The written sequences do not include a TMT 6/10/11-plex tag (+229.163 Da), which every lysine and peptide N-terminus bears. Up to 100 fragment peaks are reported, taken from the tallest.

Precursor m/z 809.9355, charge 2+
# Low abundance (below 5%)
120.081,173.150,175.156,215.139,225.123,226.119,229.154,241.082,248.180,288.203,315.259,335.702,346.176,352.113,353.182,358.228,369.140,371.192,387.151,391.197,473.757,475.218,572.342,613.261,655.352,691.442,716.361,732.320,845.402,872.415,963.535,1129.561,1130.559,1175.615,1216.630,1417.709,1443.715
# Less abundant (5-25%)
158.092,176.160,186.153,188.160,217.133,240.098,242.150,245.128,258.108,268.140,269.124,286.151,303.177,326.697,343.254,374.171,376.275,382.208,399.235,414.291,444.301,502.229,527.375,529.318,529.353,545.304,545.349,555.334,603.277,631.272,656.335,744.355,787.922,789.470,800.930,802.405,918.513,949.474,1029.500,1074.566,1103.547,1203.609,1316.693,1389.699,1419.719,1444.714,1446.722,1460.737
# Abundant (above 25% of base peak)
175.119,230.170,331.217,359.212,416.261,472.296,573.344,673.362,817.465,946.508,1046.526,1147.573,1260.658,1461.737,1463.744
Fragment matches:
175.119 → y1 +R
303.177 → y2 +Q
416.261 → y3 +L
545.304 → y4 +E
673.362 → y5 +Q
802.405 → y6 +E
949.474 → y7 +F
1046.526 → y8 +P
1147.573 → y9 +T
1260.658 → y10 +L
359.212 → b1 +E
472.296 → b2 +L
573.344 → b3 +T
817.465 → b5 +PF
946.508 → b6 +E
1074.566 → b7 +Q
1203.609 → b8 +E
1316.693 → b9 +L
158.092 → y1-NH3
286.151 → y2-NH3
399.235 → y3-NH3
655.352 → y5-H2O
656.335 → y5-NH3
1029.500 → y8-NH3
1129.561 → y9-H2O
555.334 → b3-H2O
331.217 → a1
444.301 → a2
545.349 → a3
789.470 → a5
918.513 → a6
1175.615 → a8
800.930 → precursor-H2O(2+)
215.139 → internal LT
217.133 → internal PF-CO
240.098 → internal EQ-H2O
242.150 → internal LQ
245.128 → internal PF
258.108 → internal EQ
346.176 → internal TPF
353.182 → internal QEL-H2O
369.140 → internal EQE-H2O
371.192 → internal QEL
374.171 → internal PFE
387.151 → internal EQE
475.218 → internal TPFE
502.229 → internal PFEQ
631.272 → internal PFEQE
744.355 → internal PFEQEL
120.081 → immonium F
230.170 → cleaved tag
1130.559 → y9-H2O iso1
Possible identities:
* ELTPFEQELQR, 99%
Calculated monoisotopic mass: 1617.8565 Da
Mass error: -0.0 ppm
Matched intensity: 74%
Cleavages seen: 10 of 10
Neutral mass: 1617.856 Da

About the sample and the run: Sample species: Drosophila melanogaster. Peptides were produced with trypsin as the protease. Tandem mass spectra were obtained on Orbitrap Fusion by means of HCD fragmentation.